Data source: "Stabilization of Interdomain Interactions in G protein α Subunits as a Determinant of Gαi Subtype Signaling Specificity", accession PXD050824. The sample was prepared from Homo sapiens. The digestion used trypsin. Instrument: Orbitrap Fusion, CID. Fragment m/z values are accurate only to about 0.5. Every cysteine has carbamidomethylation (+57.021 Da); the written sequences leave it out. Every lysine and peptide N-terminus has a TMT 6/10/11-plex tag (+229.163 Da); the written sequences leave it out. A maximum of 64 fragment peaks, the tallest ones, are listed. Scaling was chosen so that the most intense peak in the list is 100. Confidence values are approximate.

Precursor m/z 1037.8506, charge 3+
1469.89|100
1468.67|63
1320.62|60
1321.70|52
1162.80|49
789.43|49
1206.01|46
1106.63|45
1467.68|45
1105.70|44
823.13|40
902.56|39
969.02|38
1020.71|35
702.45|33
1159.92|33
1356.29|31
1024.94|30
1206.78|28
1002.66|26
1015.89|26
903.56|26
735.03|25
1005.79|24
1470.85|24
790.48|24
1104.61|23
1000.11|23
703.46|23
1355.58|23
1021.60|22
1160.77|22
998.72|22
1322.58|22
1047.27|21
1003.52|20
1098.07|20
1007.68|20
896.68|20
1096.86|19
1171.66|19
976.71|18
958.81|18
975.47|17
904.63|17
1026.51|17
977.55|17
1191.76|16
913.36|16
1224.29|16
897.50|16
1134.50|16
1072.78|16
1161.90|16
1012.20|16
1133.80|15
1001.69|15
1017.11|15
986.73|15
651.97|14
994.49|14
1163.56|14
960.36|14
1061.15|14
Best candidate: DSTLAEEESEFPSTSISAVLSDLADLR (90%)
Elemental formula: C130[13C]4H216N31[15N]O52
Calculated monoisotopic mass: 3110.5346 Da
Matched intensity: 35%
Cleavages seen: 10 of 26
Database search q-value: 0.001
Taxon: Homo sapiens
Residues whose order the peaks leave open: D1-E6, S9-E10, P12-S17, D22-R27
Marked peaks:
mz,ion
1320.62,b10
1321.70,b10 isotope
789.43,y7
1206.01,b21^2+
1467.68,b11
1105.70,b19^2+
823.13,y16^2+
902.56,y8
1020.71,b17^2+
702.45,y6
903.56,y8 isotope
790.48,y7 isotope
1104.61,b8
896.68,y17^2+
975.47,b7
1072.78,y10
1133.80,y21^2+
1001.69,y9